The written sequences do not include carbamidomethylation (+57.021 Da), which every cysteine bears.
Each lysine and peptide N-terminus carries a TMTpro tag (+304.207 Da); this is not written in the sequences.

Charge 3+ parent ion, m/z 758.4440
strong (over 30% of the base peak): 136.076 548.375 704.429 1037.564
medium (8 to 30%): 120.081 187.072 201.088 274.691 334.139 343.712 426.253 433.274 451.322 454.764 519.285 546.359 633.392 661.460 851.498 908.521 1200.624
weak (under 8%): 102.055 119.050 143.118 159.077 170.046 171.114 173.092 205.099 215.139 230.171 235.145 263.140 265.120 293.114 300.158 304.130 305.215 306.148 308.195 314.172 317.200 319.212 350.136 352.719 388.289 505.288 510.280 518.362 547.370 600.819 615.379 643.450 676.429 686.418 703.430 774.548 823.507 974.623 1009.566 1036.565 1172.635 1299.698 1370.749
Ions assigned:
451.322	y1
548.375	y2
274.691	y2++
661.460	y3
774.548	y4
974.623	y6
433.274	b1
546.359	b2
633.392	b3
704.429	b4
851.498	b5
908.521	b6
1037.564	b7
1200.624	b8
1299.698	b9
643.450	y3-H2O
615.379	b3-H2O
686.418	b4-H2O
518.362	a2
676.429	a4
823.507	a5
1009.566	a7
1172.635	a8
143.118	internal-VA-CO
159.077	internal-SA
171.114	internal-VA
173.092	internal-AE-CO
187.072	internal-GE
201.088	internal-AE
205.099	internal-FG
235.145	internal-YV-CO
263.140	internal-YV
265.120	internal-EY-CO
293.114	internal-EY
300.158	internal-VAE
306.148	internal-SAF
314.172	internal-AEI
334.139	internal-FGE
350.136	internal-GEY
102.055	immonium E
120.081	immonium F
136.076	immonium Y
305.215	cleaved tag
Peptide call: QLSAFGEYVAEILPK
Probability correct: 99%
Competing matches: none close
PTMs: only the fixed ones | Formula: C94[13C]14H171N19[15N]4O29 | Mass error: +6.0 ppm | Matched intensity: 86% | Bonds covered: 13 of 14 | Taxon: Mus musculus

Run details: The sample originates from Mus musculus. Recorded for this sample: material: medial prefrontal cortex. The proteins had been digested by trypsin. The instrument was Orbitrap Fusion Lumos.